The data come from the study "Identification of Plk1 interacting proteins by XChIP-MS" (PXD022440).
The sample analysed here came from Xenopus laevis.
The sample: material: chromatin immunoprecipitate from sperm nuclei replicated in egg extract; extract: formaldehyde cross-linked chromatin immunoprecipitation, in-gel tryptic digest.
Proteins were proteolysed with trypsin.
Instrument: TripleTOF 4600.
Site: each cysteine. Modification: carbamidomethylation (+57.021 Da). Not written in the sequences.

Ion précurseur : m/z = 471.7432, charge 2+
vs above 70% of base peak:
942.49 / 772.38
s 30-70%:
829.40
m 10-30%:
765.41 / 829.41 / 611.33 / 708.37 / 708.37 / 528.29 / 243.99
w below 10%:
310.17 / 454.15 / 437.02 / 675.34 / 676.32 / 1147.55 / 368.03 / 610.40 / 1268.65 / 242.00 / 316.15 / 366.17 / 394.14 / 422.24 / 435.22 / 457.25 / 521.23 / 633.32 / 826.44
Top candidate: LGPM[+15.9949]AFYK, probability 99%
Modified residues: oxidation on M4
Formula: C45H67N9O11S
Theoretical neutral mass: 941.4681 Da
Error: +4.0 ppm
Bonds covered: 4 of 7
From protein: Mitochondrial dicarboxylate carrier (XELAEV_18043757mg, A0A974H351)
Species: Xenopus laevis
Measured neutral mass: 941.472 Da
Order taken from the database: P3-M4, F6-K8
Peaks accounted for: [(942.49, "prec+"), (772.38, "y6+"), (829.40, "y7+"), (708.37, "y6-CH4SO+"), (528.29, "y4+"), (457.25, "y3+")]